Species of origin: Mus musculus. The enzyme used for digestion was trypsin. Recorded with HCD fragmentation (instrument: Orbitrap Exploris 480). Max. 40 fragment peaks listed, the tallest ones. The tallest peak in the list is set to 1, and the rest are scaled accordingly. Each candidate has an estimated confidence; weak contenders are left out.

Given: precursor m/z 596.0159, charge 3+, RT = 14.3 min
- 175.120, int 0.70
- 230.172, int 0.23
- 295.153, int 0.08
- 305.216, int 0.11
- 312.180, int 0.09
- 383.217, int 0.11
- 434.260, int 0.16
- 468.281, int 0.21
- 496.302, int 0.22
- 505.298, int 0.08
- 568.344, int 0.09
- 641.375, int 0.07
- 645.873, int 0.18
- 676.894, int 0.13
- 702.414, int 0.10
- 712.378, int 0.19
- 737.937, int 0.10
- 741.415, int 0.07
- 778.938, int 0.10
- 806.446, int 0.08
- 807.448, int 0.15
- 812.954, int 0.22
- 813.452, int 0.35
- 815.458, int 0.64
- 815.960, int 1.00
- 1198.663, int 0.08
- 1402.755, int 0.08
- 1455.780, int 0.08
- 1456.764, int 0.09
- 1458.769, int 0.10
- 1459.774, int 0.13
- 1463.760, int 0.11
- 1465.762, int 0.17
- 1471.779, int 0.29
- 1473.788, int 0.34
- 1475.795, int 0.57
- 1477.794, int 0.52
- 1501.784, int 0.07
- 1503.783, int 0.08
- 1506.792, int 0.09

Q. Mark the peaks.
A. 175.12: y1 +R, 312.18: y2 +H, 383.22: y3 +A, 496.30: y4 +I, 712.38: y6 +SE, 641.38: y8^2 +HK(tmtpro), 676.89: y9^2 +A, 434.26: b1 +(tmtpro)-E, 505.30: b2 +A, 645.87: b6^2, 702.41: b7^2 +I, 737.94: b8^2 +A, 295.15: y2-17, 305.22: whole tag

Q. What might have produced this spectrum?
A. (tmtpro)-EAHK(tmtpro)SEIAHR
Probability: 99%

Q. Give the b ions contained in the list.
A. b1, b2, b6, b7 and b8.

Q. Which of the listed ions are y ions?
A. y1, y2, y3, y4, y6, y8 and y9.

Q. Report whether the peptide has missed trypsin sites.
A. No cut occurred after K4, so the count is 1.

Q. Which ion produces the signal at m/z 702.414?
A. The peak at m/z 702.414 is the ion b7^2, which here means the first 7 residues (EAHKSEI), charge 2+.